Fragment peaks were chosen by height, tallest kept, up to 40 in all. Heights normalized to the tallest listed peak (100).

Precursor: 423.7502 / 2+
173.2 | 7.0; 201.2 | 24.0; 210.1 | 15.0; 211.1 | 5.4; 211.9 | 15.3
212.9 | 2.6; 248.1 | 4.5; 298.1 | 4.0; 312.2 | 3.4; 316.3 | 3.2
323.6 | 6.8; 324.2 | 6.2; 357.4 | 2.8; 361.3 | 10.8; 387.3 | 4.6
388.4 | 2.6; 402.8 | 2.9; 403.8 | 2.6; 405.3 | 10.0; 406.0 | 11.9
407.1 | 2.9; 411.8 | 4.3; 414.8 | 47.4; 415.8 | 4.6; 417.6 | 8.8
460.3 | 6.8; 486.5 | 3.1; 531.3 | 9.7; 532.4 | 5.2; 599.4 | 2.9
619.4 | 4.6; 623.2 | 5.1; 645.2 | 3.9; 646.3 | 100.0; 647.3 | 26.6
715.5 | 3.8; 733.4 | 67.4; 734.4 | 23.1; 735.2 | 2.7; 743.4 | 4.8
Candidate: ISDAVITK (confidence 0.99)
Formula: C37H67N9O13
Monoisotopic mass: 845.4858 Da
Error: +0.0 ppm
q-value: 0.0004
Source protein: Aminomethyltransferase (KP509_22G062500, A0A8T2S6V1)
Taxon: Ceratopteris richardii
Residues the ladder does not order: T7-K8
Fragment matches:
y2 +TK: 248.1
y3 +I: 361.3
y4 +V: 460.3
y5 +A: 531.3
y6 +D: 646.3
y7 +S: 733.4
b2 +IS: 201.2
b3 +D: 316.3
b4 +A: 387.3
b6 +VI: 599.4
y7-H2O: 715.5
b3-H2O: 298.1
a2: 173.2
parent-H2O²⁺: 414.8
y6 isotope: 647.3
y7 isotope: 734.4

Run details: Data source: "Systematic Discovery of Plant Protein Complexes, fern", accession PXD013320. Material from Ceratopteris richardii was analysed. Native protein complexes of fern (Ceratopteris richardii) frond extract were separated by size exclusion chromatography to profile co-fractionating proteins. Runs are consecutive fractions of a single separation, with no treatment comparison. Sample conditions: run type: fraction series; material: frond extract; extract: native extract, size exclusion chromatography. Enzyme: trypsin. Acquired on Orbitrap Fusion. Fragment tolerance: 0.5 m/z.